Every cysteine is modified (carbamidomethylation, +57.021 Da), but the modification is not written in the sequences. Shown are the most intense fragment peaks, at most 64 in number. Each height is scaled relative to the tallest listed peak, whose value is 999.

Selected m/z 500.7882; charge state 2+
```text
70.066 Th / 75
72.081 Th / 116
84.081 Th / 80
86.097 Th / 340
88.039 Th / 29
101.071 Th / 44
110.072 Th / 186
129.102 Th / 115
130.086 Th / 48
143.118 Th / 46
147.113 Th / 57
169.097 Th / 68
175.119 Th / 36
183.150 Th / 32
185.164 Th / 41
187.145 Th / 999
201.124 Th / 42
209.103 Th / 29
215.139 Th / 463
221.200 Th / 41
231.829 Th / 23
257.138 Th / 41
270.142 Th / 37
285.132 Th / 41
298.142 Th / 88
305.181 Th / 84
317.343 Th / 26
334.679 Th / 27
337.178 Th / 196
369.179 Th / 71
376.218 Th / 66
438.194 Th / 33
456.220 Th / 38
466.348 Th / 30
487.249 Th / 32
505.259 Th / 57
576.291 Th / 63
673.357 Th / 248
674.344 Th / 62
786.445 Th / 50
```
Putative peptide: TILPAEASAK
Estimated confidence: 0.99
Other contenders: none found
Modifications: none
Molecular formula: C44H77N11O15
Monoisotopic mass: 999.5601 Da
Cleavages seen: 7 of 9
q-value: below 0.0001
Protein: Peptidase, M20/M25/M40 family protein (SPD_0152, A0A0H2ZLI6)
Neutral mass: 999.562 Da
Order not fixed by the main ion series: T1-I2, S8-A9
Assigned peaks:
```text
70.066 Th / 75 [imm. P]
72.081 Th / 116 [unknown]
84.081 Th / 80 [imm. K-NH3]
86.097 Th / 340 [imm. L/I]
88.039 Th / 29 [unknown]
101.071 Th / 44 [unknown]
110.072 Th / 186 [unknown]
129.102 Th / 115 [y1-H2O+]
130.086 Th / 48 [y1-NH3+]
143.118 Th / 46 [unknown]
147.113 Th / 57 [y1+]
169.097 Th / 68 [internal PA]
175.119 Th / 36 [unknown]
183.150 Th / 32 [unknown]
185.164 Th / 41 [unknown]
187.145 Th / 999 [a2+]
201.124 Th / 42 [y2-NH3+]
209.103 Th / 29 [unknown]
215.139 Th / 463 [b2+]
221.200 Th / 41 [unknown]
231.829 Th / 23 [unknown]
257.138 Th / 41 [unknown]
270.142 Th / 37 [unknown]
285.132 Th / 41 [unknown]
298.142 Th / 88 [unknown]
305.181 Th / 84 [y3+]
317.343 Th / 26 [unknown]
334.679 Th / 27 [unknown]
337.178 Th / 196 [y7++]
369.179 Th / 71 [internal PAEA]
376.218 Th / 66 [y4+]
438.194 Th / 33 [unknown]
456.220 Th / 38 [unknown]
466.348 Th / 30 [unknown]
487.249 Th / 32 [y5-H2O+]
505.259 Th / 57 [y5+]
576.291 Th / 63 [y6+]
673.357 Th / 248 [y7+]
674.344 Th / 62 [unknown]
786.445 Th / 50 [y8+]
```

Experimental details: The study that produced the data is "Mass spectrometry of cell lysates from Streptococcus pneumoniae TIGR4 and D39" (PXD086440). The study's record names Streptococcus pneumoniae TIGR4 and Streptococcus pneumoniae D39. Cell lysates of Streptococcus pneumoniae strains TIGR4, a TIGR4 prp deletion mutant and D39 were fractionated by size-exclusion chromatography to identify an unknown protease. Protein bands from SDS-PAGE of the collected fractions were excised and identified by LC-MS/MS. The sample: strain: D39; genotype: wild type; material: cell lysate; extract: size-exclusion fractions 4-5, >10 kDa, SDS-PAGE band. The protease here was trypsin. The mass spectrometer was Q Exactive HF.